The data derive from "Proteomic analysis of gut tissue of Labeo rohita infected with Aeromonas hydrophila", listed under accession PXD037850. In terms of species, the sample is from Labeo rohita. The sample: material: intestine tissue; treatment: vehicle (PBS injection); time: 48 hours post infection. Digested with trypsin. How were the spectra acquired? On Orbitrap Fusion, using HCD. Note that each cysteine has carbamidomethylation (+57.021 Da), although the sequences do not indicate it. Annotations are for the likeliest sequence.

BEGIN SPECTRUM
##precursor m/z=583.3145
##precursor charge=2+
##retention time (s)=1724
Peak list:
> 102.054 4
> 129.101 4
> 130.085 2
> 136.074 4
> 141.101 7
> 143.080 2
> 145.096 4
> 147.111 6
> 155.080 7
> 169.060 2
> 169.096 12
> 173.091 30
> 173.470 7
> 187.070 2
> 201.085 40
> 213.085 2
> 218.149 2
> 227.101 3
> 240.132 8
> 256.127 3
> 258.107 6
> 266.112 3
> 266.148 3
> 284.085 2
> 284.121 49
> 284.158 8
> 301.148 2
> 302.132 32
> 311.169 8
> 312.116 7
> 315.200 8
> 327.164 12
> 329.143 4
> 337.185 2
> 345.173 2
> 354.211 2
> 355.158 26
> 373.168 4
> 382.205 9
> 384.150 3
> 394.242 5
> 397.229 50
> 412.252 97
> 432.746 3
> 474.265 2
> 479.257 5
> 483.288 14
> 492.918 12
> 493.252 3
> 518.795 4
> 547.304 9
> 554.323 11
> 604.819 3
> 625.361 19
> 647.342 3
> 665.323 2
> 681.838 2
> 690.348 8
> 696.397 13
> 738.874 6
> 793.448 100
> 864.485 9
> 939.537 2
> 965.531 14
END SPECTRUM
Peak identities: y1 +K (147.111) | y2 +A (218.149) | y3 +P (315.200) | y4 +P (412.252) | y5 +A (483.288) | y6 +A (554.323) | y7 +A (625.361) | y8 +A (696.397) | y9 +P (793.448) | y9++ (397.229) | y10 +A (864.485) | y10++ (432.746) | y11 +T (965.531) | b2 +AE (201.085) | b3 +T (302.132) | b4 +A (373.168) | y1-H2O (129.101) | y1-NH3 (130.085) | y4-H2O (394.242) | y11-H2O++ (474.265) | b3-H2O (284.121) | b4-H2O (355.158) | b8-H2O (665.323) | a2 (173.091) | a4 (345.173) | internal AP-CO (141.101) | internal AA (143.080) | internal AP (169.096) | internal APA (240.132) | internal APP (266.148) | internal APAA (311.169) | internal AAPP (337.185) | internal PAAAA (382.205) | internal PAAAAP (479.257) | imm. E (102.054)
Sequence: AETAPAAAAPPAK
How sure: 99%
Modifications: none
Chemical formula: C51H84N14O17
Calculated monoisotopic mass: 1164.6139 Da
Precursor error: +0.5 ppm
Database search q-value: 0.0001
Order not shown by the fragments: A1-E2